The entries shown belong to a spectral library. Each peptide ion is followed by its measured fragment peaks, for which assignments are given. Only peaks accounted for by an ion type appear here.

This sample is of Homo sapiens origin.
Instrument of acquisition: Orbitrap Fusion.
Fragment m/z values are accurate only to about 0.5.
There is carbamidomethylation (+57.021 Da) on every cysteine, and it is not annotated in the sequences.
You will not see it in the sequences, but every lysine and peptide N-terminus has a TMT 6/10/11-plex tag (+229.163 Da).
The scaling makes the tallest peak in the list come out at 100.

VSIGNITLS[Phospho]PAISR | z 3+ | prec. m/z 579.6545
262.2 10 y2
272.2 5 y5++
363.3 11 y7-H3PO4++
375.2 12 y3
407.4 46 b6++
412.5 36 y7++
458.0 100 b7++
462.8 30 y8++
505.5 86 b8-H2O++
514.2 35 b8++
519.2 13 y9++
529.2 6 b3
543.3 11 y5
574.0 37 precursor-H2O+++
586.3 5 b4
595.7 6 y11-H2O++
633.0 8 b11-H3PO4++
689.5 8 b12-H3PO4++
700.3 30 b5
710.2 35 y6
738.7 33 b12++
813.5 19 b6
823.3 15 y7
826.4 9 y8-H3PO4
914.5 9 b7
924.4 15 y8
Chance of being right: 0.99